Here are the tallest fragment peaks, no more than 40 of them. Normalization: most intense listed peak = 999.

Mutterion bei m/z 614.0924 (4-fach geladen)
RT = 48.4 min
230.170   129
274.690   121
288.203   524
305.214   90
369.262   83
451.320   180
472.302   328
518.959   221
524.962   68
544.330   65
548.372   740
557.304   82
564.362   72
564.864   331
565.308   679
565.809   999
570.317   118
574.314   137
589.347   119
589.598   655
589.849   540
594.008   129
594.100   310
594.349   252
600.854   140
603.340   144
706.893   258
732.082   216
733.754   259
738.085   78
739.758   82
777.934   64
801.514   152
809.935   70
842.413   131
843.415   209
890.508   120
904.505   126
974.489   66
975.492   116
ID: [TMTpro]-K[TMTpro]HS[Phospho]PDRQDGPVPK[TMTpro] (99%)
Mods: a TMTpro tag on the N-terminus, a TMTpro tag on K1, phosphorylation on S3 and a TMTpro tag on K13
Calculated mass: 2452.3409 Da
Error: -0.2 ppm
Matched intensity: 39%
Source protein: G-patch domain and KOW motifs-containing protein (Gpkow, Q56A08)
Residues whose order the peaks leave open: H2-S3, P4-D5, R6-D8, G9-V11
Matched peaks:
* 451.32 = y1
* 548.37 = y2
* 274.69 = y2^2
* 801.51 = y5
* 600.85 = y8^2
* 706.89 = y10^2
* 369.26 = b1^2
* 809.94 = y12-98^2
* 472.30 = b3-98^2
* 777.93 = b8-98^2
* 904.51 = b11-98^2
* 589.60 = parent-98^4
* 305.21 = tag ion
* 589.85 = parent-98^4 iso1

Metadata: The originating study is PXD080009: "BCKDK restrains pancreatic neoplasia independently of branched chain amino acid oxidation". Biological source: Mus musculus. Sample conditions: material: pancreas tissue; extract: phosphopeptide enrichment (Fe-NTA). Digestion: trypsin. The fragmentation method was HCD, and the measurements were made on Orbitrap Fusion Lumos.